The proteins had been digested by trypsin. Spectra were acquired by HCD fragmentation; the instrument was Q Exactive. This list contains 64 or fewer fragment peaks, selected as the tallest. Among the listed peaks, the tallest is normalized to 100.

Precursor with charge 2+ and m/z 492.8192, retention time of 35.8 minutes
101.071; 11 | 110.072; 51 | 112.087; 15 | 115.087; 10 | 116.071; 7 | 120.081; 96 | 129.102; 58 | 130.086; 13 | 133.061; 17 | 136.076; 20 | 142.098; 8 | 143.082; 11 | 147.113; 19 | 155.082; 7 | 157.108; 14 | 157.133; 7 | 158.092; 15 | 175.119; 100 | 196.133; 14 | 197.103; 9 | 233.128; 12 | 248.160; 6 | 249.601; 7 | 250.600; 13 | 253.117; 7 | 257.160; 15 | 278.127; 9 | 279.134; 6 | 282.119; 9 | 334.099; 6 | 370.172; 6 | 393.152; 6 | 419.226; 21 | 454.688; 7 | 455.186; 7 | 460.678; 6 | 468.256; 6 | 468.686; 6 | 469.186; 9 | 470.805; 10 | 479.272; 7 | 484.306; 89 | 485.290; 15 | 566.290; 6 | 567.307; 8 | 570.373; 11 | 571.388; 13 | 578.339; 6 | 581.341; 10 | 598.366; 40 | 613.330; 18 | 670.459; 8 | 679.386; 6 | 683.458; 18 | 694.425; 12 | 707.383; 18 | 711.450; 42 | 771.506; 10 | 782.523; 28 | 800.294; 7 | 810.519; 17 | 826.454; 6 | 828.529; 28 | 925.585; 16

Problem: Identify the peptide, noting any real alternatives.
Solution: RGTVALLVR
ID confidence: 99%

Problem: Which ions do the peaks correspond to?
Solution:
- imm. R-NH3, 112.09
- y1-H2O, 157.11
- y1-NH3, 158.09
- y1, 175.12
- b2-NH3, 197.10
- y2-NH3, 257.16
- b5-NH3, 468.26
- precursor-NH3++, 484.31
- a6, 570.37
- y5, 571.39
- b6-NH3, 581.34
- b6, 598.37
- y6, 670.46
- a7, 683.46
- b7-NH3, 694.43
- b7, 711.45
- y7, 771.51
- a8, 782.52
- b8, 810.52
- y8, 828.53

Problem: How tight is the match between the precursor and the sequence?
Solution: Computed m/z 492.8193, giving -0.2 ppm error.